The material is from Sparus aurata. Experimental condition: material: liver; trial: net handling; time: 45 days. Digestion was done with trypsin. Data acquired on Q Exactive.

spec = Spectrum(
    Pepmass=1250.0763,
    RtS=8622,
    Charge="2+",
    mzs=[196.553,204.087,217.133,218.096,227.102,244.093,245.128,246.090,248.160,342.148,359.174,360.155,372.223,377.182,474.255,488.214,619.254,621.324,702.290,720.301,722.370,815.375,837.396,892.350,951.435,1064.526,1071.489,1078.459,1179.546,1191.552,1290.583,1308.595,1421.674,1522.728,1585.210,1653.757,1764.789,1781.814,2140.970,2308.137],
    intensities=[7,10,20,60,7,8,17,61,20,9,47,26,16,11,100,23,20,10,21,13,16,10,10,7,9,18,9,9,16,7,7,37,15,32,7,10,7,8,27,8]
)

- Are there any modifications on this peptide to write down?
  No modification to report.

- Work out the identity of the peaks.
  217.133: int. PF-CO
218.096: a_2
227.102: int. PE
244.093: int. DQ
245.128: int. PF
246.090: b_2
248.160: y_2
342.148: b_3-NH3
359.174: b_3
360.155: int. PFD
474.255: y_4
488.214: int. PFDQ
619.254: int. PFDQM
621.324: y_5
720.301: int. PFDQMT
722.370: y_6
837.396: y_7
951.435: y_8
1064.526: y_9
1078.459: b_9
1179.546: y_10
1191.552: b_10
1290.583: y_11-H2O
1308.595: y_11
1421.674: y_12
1522.728: y_13
1653.757: y_14
1764.789: y_15-NH3
1781.814: y_15
2140.970: y_18

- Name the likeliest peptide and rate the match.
  NMIPFDQMTIEDLNDTFPETK, secure

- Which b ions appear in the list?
  b2, b3, b9 and b10.

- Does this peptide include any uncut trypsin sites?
  Count: 0.